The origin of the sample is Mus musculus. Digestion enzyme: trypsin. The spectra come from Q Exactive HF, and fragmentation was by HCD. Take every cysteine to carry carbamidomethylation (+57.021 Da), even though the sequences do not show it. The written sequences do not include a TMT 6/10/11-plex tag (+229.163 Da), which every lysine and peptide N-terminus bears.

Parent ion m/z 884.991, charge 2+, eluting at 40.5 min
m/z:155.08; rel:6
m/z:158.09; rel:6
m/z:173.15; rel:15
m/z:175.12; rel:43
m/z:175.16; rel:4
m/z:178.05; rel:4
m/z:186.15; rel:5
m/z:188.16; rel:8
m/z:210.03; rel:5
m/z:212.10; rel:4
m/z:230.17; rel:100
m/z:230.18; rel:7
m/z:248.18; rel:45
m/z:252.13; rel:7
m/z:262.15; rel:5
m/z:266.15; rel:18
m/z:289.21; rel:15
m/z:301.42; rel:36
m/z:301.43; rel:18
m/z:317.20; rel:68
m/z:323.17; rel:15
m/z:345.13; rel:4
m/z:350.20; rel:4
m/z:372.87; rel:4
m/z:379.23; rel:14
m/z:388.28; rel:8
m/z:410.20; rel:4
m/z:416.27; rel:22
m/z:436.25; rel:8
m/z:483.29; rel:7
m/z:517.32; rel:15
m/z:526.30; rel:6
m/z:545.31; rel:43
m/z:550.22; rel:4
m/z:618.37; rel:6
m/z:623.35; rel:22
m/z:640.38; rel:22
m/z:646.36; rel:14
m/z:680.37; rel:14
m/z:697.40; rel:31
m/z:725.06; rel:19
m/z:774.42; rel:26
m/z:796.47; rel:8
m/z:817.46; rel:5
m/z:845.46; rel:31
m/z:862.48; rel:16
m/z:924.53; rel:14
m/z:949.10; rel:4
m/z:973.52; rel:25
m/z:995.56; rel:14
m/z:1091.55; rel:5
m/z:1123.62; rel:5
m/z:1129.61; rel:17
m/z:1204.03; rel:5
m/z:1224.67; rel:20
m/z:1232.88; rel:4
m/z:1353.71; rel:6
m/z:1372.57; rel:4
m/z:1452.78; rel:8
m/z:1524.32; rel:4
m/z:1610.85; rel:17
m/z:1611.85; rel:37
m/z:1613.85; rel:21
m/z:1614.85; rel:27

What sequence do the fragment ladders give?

The 2+ precursor ion, m/z 884.991, has neutral mass 1767.967 Da.

y series, C-terminal residue first, counted from water plus a proton (19.018):
y1 175.12: +156.10 = R
y2 262.15: +87.03 = S
y ion 640.38: +378.23 = a gap, not read here
y ion 697.40: +57.02 = G
y ion 796.47: +99.07 = V
y ion 924.53: +128.06 = Q
y ion 995.56: +71.03 = A
y ion 1123.62: +128.06 = Q
y ion 1224.67: +101.05 = T
y ion 1353.71: +129.04 = E
y ion 1452.78: +99.07 = V
Remaining mass between the last y ion and MH+: 316.19 = S with the terminal +229.16

The b ions, taken from the N-terminus, build up from a proton (1.007):
b1 317.20: +316.19 = S with the terminal +229.16
b2 416.27: +99.07 = V
b3 545.31: +129.04 = E
b4 646.36: +101.05 = T
b5 774.42: +128.06 = Q
b6 845.46: +71.04 = A
b7 973.52: +128.06 = Q
b ion 1129.61: +156.09 = a mass that would fit R, or G + V

Reading, N- to C-terminus: SVETQAQVG(378.23 Da)SR (unresolved stretches are given as masses).

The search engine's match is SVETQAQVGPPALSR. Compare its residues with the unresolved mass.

378.23: PPAL, 378.227 by calculation
Whole peptide: calculated 1767.968 Da, measured 1767.967.

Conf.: 99%
Peaks accounted for: intact tag (230.17), b1 (317.20), y1 (175.12), b3 (545.31), y7 (697.40), b6 (845.46), b5 (774.42), b7 (973.52), y6 (640.38), b2 (416.27), y6-NH3 (623.35), y12 (1224.67), int(PPA) (266.15), b9 (1129.61), a3 (517.32), int(GPPA) (323.17), a1 (289.21), y10 (995.56), y7-NH3 (680.37), b4 (646.36), int(PPAL) (379.23), y9 (924.53), y8 (796.47), a2 (388.28), y14 (1452.78), int(GPP) (252.13), int(GP) (155.08), y1-NH3 (158.09), y5-NH3 (526.30), y13 (1353.71), a4 (618.37), a6 (817.46), y2 (262.15), y11 (1123.62)